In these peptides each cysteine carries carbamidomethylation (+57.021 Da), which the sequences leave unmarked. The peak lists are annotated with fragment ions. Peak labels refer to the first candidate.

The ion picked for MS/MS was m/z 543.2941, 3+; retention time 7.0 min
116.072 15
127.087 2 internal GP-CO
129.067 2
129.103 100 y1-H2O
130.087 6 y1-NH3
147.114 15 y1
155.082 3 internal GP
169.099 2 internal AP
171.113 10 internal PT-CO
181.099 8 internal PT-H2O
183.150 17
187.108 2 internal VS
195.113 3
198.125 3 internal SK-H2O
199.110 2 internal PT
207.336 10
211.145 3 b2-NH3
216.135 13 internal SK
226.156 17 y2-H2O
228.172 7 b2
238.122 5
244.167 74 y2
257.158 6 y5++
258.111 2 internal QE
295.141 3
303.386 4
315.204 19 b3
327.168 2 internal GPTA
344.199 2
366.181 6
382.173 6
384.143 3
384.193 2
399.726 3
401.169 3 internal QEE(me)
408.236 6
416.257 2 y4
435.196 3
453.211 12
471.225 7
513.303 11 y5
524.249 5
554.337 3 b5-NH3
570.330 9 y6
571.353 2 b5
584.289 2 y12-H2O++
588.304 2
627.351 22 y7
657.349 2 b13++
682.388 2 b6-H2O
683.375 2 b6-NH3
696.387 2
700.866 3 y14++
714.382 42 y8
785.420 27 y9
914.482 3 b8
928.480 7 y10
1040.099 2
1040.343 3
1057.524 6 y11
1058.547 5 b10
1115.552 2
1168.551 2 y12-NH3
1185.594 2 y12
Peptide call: KVSKQEE(me)ASGGPTAPK
ID confidence: strong, 90%
Calculated monoisotopic mass: 1626.8577 Da
Precursor mass error: +1.7 ppm
Backbone bonds with an ion: 14 of 15
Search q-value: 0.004
From protein: Vasodilator-stimulated phosphoprotein (VASP, P50552)
Organism: Homo sapiens

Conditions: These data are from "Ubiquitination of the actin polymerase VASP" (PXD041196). Source species: Homo sapiens. The study maps ubiquitination sites on the actin polymerase VASP. Myc-tagged human VASP was expressed in HEK293 cells treated with the proteasome inhibitor MG-132, immunoprecipitated, gel-purified and digested with ArgC or trypsin to identify ubiquitinated lysines. The sample: strain: HEK293; material: immunoprecipitated Myc-VASP gel band; genotype: overexpression of Myc-tagged human VASP; treatment: MG-132; dose: 10 µM; time: 1 h; extract: Myc immunoprecipitation. The enzyme used for digestion was trypsin. For these measurements the instrument was Q Exactive HF and fragmentation was done by HCD.